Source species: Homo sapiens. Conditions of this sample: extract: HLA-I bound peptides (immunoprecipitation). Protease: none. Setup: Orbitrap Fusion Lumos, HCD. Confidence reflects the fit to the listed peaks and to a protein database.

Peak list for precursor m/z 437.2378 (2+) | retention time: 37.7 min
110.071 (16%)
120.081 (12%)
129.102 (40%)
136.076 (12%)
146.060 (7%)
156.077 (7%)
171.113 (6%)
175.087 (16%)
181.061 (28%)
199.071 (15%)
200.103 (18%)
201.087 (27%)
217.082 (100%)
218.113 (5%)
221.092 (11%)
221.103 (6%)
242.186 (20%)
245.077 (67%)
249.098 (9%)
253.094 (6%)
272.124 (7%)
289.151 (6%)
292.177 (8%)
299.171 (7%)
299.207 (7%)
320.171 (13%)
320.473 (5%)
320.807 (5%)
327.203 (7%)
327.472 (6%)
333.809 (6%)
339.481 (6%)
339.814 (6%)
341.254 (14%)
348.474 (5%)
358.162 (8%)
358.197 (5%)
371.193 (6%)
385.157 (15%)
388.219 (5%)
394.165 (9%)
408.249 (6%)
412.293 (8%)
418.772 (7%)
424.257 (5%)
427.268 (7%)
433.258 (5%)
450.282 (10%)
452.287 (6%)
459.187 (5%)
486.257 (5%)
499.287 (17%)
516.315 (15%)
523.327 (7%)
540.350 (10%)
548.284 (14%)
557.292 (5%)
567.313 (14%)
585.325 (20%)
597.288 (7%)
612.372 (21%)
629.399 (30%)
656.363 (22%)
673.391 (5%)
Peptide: DELKVAQA
Certainty: 0.99
Runners-up: none
PTMs: none; Molecular formula: C37H64N10O14; Calculated mass: 872.4603 Da; Error: +0.8 ppm; Intensity explained: 57%; Backbone bonds with an ion: 5 of 7; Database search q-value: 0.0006; Neutral mass: 872.461 Da; Order taken from the database: D1-E2, Q7-A8
Peak labels:
- VA internal, 171.113
- y_2-18, 200.103
- y_2-17, 201.087
- a_2, 217.082
- y_2, 218.113
- LK internal, 242.186
- b_2, 245.077
- y_3-17, 272.124
- y_3, 289.151
- VAQ internal, 299.171
- KVA internal, 299.207
- b_6-17^2+, 320.171
- LKV internal, 341.254
- b_3, 358.162
- y_4-17, 371.193
- y_4, 388.219
- LKVA internal, 412.293
- KVAQ internal, 427.268
- b_4, 486.257
- y_5-17, 499.287
- y_5, 516.315
- b_5-18, 567.313
- b_5, 585.325
- y_6-17, 612.372
- y_6, 629.399
- b_6, 656.363